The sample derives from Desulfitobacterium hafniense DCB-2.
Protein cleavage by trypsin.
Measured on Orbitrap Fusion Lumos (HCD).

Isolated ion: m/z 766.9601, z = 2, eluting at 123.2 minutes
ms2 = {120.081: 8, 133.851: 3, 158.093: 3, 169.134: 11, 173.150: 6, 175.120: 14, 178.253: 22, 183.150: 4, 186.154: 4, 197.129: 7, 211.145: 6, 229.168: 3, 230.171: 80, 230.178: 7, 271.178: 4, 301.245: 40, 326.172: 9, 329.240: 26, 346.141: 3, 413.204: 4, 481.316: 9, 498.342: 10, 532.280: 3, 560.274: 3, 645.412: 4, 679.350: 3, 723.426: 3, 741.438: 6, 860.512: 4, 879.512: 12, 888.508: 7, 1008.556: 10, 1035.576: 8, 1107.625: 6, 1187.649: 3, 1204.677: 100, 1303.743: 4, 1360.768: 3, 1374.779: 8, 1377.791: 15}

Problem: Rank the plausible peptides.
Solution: (+229.16)-VPVESFFPLLR, probability 99%

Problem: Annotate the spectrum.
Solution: 120.081 -> immonium F, 158.093 -> y1-NH3, 169.134 -> internal-PV-CO, 175.120 -> y1, 183.150 -> internal-PL-CO, 197.129 -> internal-PV, 211.145 -> internal-PL, 230.171 -> tag ion, 271.178 -> y2-NH3, 301.245 -> a1, 326.172 -> internal-PVE, 329.240 -> b1, 413.204 -> internal-PVES, 481.316 -> y4-NH3, 498.342 -> y4, 560.274 -> internal-PVESF, 645.412 -> y5, 723.426 -> b5-H2O, 741.438 -> b5, 860.512 -> a6, 879.512 -> y7, 888.508 -> b6, 1008.556 -> y8, 1035.576 -> b7, 1107.625 -> y9, 1187.649 -> y10-NH3, 1204.677 -> y10

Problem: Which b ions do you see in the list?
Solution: b1, b5, b6 and b7.